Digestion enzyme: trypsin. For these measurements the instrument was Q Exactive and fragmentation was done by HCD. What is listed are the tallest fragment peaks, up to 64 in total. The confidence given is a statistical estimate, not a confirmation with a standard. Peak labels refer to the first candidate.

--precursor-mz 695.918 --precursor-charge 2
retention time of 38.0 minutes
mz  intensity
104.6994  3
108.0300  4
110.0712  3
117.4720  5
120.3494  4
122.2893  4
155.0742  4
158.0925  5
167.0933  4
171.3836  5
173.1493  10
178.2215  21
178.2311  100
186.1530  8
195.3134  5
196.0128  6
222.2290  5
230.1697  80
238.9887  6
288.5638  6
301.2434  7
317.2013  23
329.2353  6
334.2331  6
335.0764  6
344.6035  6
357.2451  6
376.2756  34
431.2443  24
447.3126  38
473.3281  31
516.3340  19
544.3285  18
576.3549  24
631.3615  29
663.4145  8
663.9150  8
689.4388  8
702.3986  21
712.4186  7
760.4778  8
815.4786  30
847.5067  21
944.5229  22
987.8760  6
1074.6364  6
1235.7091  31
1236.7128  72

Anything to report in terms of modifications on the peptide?
Yes, the peptide has a TMT 6/10/11-plex tag on the N-terminus and a TMT 6/10/11-plex tag on K9.

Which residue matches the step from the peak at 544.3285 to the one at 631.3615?
Peak-to-peak difference 87.0330; matches serine (S), residue mass 87.0320.

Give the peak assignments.
376.28 -> y1, 447.31 -> y2, 576.35 -> y3, 689.44 -> y4, 760.48 -> y5, 847.51 -> y6, 1074.64 -> y8, 317.20 -> b1, 431.24 -> b2, 544.33 -> b3, 631.36 -> b4, 702.40 -> b5, 815.48 -> b6, 944.52 -> b7, 516.33 -> a3, 230.17 -> whole tag

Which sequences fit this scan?
[TMT6plex]-SNLSALEAK[TMT6plex] 99%

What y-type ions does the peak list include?
y1, y2, y3, y4, y5, y6 and y8.

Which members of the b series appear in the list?
b1, b2, b3, b4, b5, b6 and b7.

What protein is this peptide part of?
Transport and golgi organization 6 homolog (Has3, A0A0G2JYH9), residues 55 to 63; it is shared, with other genes numbering 1.

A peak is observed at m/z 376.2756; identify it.
Ion: y1. m/z: 376.2756. Corresponds to the last residue (K), charge 1+.